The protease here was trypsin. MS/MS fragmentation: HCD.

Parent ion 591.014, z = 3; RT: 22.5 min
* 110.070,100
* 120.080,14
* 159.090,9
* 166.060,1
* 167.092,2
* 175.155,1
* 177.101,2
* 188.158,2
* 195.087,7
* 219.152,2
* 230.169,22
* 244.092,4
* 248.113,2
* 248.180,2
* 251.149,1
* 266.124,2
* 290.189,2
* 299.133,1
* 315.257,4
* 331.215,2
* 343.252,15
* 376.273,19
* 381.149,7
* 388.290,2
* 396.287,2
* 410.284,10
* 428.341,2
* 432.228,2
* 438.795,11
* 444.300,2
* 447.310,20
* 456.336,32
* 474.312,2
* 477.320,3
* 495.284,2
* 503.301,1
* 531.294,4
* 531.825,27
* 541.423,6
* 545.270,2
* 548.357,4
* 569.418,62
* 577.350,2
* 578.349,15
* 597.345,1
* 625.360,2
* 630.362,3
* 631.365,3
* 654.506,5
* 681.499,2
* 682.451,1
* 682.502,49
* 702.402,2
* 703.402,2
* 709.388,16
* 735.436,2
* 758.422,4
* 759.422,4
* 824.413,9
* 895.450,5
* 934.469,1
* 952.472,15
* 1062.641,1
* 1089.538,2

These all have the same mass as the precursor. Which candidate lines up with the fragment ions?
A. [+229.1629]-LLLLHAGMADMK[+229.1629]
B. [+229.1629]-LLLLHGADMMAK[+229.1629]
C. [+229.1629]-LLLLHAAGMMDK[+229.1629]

Choose B, [+229.1629]-LLLLHGADMMAK[+229.1629]. Compare the matched b and y ions: 11 for A, 19 for B and 9 for C.

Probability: 99%
Peak annotations:
y1 376.273
y2 447.310
y3 578.349
y4 709.388
y5 824.413
y6 895.450
y7 952.472
y8 1089.538
y8^2 545.270
b1 343.252
b2 456.336
b3 569.418
b4 682.502
b5^2 410.284
b6^2 438.795
b7^2 474.312
b8 1062.641
b8^2 531.825
b9^2 597.345
y7-H2O 934.469
a1 315.257
a2 428.341
a3 541.423
a4 654.506
int. HG-CO 167.092
int. HG 195.087
int. GAD 244.092
int. LH 251.149
int. HGA 266.124
int. HGAD 381.149
Imm-H 110.070
intact tag 230.169